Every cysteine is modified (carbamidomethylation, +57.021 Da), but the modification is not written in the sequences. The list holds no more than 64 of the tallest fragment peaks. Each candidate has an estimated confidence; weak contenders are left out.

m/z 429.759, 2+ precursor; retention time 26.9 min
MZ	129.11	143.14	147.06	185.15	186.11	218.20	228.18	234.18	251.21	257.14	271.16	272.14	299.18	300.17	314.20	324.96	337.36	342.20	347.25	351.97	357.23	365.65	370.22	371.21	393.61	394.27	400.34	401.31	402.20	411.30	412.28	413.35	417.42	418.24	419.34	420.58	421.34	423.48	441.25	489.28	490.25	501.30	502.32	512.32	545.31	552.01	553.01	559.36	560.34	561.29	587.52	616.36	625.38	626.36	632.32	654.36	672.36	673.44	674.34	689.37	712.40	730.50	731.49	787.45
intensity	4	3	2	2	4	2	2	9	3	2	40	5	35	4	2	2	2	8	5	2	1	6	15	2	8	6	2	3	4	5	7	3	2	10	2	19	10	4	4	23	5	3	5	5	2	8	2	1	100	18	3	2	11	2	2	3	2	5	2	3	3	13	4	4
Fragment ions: y(2) +SK = 234.18, y(3) +I = 347.25, y(4) +A = 418.24, y(5) +A = 489.28, y(6) +A = 560.34, y(7) +I = 673.44, y(8) +G = 730.50, y(9) +G = 787.45, y(9)^2 = 394.27, b(3) +AGG = 186.11, b(4) +I = 299.18, b(5) +A = 370.22, b(6) +A = 441.25, b(7) +A = 512.32, b(8) +I = 625.38, y(4)-NH3 = 401.31, a(4) = 271.16, a(5) = 342.20, prec-H2O^2 = 420.58, b(5) M+1 = 371.21, y(4) M+1 = 419.34, y(5) M+1 = 490.25, y(6) M+1 = 561.29, b(8) M+1 = 626.36, y(7) M+1 = 674.34, y(8) M+1 = 731.49
Call: AGGIAAAISK
Confidence: very high
Alternatives: none in contention
Mods: none; Formula: C37H67N11O12; Theoretical neutral mass: 857.4971 Da; Cleavages seen: 8 of 9; Neutral mass: 857.503 Da; Peptide ends: one end was not made by the enzyme; Stretches of unproven order: S9-K10

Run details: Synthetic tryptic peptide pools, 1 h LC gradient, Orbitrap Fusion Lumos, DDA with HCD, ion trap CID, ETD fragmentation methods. Conditions of this sample: run type: standard; material: synthetic tryptic peptide pool. The fragmentation method was CID. Fragment masses are of low resolution, good to about 0.5 m/z. The sample consists of synthetic peptides.